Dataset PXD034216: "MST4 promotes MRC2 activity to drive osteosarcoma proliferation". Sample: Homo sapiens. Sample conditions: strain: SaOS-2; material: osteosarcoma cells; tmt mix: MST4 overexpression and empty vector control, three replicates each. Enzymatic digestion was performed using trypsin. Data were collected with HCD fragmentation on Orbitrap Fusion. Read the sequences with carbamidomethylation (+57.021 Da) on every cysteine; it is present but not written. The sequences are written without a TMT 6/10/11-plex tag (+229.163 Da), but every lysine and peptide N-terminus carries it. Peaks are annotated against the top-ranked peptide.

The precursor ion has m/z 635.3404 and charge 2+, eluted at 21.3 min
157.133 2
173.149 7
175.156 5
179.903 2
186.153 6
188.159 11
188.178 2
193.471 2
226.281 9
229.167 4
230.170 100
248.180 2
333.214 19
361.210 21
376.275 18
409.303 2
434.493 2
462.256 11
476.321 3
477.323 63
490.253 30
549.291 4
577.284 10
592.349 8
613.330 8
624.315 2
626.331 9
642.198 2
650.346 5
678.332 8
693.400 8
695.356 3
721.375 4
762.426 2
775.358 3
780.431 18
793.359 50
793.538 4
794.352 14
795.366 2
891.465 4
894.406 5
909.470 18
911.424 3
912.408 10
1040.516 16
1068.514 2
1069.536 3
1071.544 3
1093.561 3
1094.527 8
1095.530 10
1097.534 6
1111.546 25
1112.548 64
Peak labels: 376.275 y1 +K | 477.323 y2 +T | 592.349 y3 +D | 693.400 y4 +T | 780.431 y5 +S | 909.470 y6 +E | 361.210 b1 +M | 490.253 b2 +E | 577.284 b3 +S | 678.332 b4 +T | 793.359 b5 +D | 894.406 b6 +T | 891.465 y6-18 | 333.214 a1 | 462.256 a2 | 549.291 a3 | 626.331 p-18^2 | 230.170 cleaved tag
Likeliest peptide: MESTDTK (prob. 99%)
Elemental formula: C47[13C]8H94N10[15N]2O19S; Theoretical neutral mass: 1268.6688 Da; Error: -2.0 ppm; Protein: YTH domain-containing protein 1 (YTHDC1, Q96MU7); Taxon: Homo sapiens; Observed mass: 1268.666 Da; Residues whose order the peaks leave open: none